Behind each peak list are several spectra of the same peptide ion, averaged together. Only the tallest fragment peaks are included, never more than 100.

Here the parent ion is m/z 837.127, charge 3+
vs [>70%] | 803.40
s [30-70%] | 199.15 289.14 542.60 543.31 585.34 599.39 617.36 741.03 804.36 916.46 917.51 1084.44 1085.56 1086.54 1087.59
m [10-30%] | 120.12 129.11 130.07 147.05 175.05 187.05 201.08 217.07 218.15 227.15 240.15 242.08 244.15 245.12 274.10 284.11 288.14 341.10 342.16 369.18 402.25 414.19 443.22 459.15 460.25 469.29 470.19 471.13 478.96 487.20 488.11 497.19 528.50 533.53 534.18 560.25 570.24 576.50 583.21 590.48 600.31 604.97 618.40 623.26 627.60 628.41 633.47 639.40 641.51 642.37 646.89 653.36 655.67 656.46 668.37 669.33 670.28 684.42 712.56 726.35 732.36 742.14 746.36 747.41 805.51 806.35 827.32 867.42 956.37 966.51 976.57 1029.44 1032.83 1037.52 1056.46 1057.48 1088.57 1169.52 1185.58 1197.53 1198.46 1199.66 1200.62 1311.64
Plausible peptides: {"LGHN[+0.9840]FVGTEQILLGLIGEGTGIAAK": "99%"}
Formula: C113H185N29O35; Monoisotopic mass: 2508.3588 Da; Explained intensity: 48%; Order not fixed by the main ion series: L1-F5, T20-G21
What each peak is: 120.12 imm(F); 129.11 y1-18; 147.05 y1; 201.08 y2-17; 218.15 y2; 289.14 y3; 402.25 y4; 414.19 b8(2+); 542.60 b10(2+); 560.25 y6; 570.24 b5; 599.39 b11(2+); 617.36 y7; 618.40 y7 isotope; 669.33 b6; 712.56 b13(2+); 726.35 b7; 741.03 b14(2+); 746.36 y8; 747.41 y8 isotope; 803.40 y9; 804.36 y9 isotope; 827.32 b8; 916.46 y10; 917.51 y10 isotope; 956.37 b9; 1029.44 y11; 1056.46 a10; 1084.44 b10; 1086.54 y12; 1087.59 y12 isotope; 1197.53 b11; 1198.46 b11 isotope; 1199.66 y13; 1200.62 y13 isotope

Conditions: Biological source: Zea mays. Precursors were fragmented using HCD. Fragment tolerance: 0.5 m/z.